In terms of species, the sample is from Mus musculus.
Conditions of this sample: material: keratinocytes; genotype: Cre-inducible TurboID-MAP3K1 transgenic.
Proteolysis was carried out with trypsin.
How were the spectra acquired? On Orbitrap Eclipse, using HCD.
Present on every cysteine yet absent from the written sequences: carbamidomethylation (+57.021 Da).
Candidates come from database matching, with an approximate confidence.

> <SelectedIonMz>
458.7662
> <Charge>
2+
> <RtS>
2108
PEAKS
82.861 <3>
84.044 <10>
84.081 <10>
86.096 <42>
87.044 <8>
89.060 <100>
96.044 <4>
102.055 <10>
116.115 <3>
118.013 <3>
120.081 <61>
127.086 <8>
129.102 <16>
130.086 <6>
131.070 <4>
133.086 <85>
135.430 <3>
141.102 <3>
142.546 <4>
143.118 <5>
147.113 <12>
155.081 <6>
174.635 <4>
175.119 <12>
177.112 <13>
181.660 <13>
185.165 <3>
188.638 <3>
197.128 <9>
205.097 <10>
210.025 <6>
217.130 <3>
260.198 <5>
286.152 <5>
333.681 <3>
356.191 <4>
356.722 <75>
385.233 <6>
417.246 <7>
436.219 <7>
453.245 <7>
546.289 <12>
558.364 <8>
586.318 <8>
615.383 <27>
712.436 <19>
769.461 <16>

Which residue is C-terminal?
Lysine, symbol K.

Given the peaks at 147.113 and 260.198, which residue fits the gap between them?
The gap is 113.085, which matches leucine or isoleucine (L/I), residue mass 113.084.

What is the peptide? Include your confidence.
FGPGGQLLK (confident)

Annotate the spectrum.
y1: 147.113
y2: 260.198
y5: 558.364
y6: 615.383
y7: 712.436
y7(2+): 356.722
y8: 769.461
y8(2+): 385.233
b2: 205.097
y1-18: 129.102
y1-17: 130.086
internal GP-28: 127.086
internal GP: 155.081
internal GGQL: 356.191
internal PGGQL: 453.245
Imm-Q-17: 84.044
Imm-K-17: 84.081
Imm-L/I: 86.096
Imm-F: 120.081

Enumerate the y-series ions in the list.
y1, y2, y5, y6, y7 and y8.